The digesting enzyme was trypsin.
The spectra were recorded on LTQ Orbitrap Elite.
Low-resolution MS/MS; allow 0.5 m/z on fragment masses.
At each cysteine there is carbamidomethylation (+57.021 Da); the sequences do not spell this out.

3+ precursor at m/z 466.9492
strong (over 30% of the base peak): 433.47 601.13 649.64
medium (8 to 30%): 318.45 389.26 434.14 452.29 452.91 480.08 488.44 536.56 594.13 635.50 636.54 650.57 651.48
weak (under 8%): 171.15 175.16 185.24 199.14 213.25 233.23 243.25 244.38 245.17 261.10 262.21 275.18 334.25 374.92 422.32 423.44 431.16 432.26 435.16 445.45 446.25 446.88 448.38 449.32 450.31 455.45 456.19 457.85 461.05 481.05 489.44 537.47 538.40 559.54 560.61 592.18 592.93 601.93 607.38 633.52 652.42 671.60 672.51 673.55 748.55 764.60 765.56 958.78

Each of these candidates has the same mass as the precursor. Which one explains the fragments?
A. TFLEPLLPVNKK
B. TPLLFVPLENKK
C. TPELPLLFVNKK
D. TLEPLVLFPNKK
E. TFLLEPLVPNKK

Select C (TPELPLLFVNKK). Counting the matched b and y ions gives 5 for A, 6 for B, 18 for C, 9 for D and 4 for E.

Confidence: 99%
Annotation:
171.15	a2
199.14	b2
318.45	y5^2+
374.92	y6^2+
389.26	y3
433.47	y11^3+
480.08	y8^2+
488.44	y4
489.44	y4 isotope
536.56	y9^2+
601.13	y10^2+
635.50	y5
636.54	y5 isotope
649.64	y11^2+
748.55	y6
764.60	b7
765.56	b7 isotope
958.78	y8